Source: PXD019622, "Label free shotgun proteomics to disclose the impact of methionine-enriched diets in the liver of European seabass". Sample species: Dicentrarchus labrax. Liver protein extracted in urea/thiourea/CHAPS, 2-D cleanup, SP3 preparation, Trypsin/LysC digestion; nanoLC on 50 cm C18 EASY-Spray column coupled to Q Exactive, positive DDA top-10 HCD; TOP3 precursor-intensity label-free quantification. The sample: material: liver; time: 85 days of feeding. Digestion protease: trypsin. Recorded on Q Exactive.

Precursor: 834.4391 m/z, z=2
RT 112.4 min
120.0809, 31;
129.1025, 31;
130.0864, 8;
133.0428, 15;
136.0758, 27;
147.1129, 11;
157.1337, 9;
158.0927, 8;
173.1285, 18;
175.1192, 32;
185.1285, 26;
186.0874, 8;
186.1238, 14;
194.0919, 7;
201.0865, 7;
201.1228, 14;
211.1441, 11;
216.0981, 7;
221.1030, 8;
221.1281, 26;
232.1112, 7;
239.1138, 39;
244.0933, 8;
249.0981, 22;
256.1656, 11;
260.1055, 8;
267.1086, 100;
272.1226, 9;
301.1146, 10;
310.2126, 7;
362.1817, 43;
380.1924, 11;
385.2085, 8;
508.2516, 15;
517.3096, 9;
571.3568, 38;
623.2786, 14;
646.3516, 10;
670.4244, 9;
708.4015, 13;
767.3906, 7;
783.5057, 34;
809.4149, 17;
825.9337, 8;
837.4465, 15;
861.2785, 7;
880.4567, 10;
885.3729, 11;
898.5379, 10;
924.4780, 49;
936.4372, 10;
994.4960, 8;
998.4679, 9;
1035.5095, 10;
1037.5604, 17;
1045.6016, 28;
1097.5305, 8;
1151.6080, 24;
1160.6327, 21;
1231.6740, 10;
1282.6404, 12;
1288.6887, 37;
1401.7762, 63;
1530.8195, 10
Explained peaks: y1 175.1192 | y5 571.3568 | y6 670.4244 | y7 783.5057 | y8 898.5379 | y9 1045.6016 | y10 1160.6327 | y11 1231.6740 | y12 1288.6887 | y13 1401.7762 | y14 1530.8195 | b2 267.1086 | b3 380.1924 | b5 508.2516 | b6 623.2786 | b8 885.3729 | b9 998.4679 | b10 1097.5305 | y1-NH3 158.0927 | b2-H2O 249.0981 | b3-H2O 362.1817 | a2 239.1138 | precursor-NH3 2+ 825.9337 | SL-CO internal 173.1285 | SL internal 201.1228 | GAD internal 244.0933 | LVP internal 310.2126 | F immonium 120.0809
Candidate: HELGADFDLVPSLVR (confident)
Modified residues: none
Share of listed intensity explained: 57%
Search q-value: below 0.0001
Neutral mass: 1666.864 Da
Stretches of unproven order: P11-V14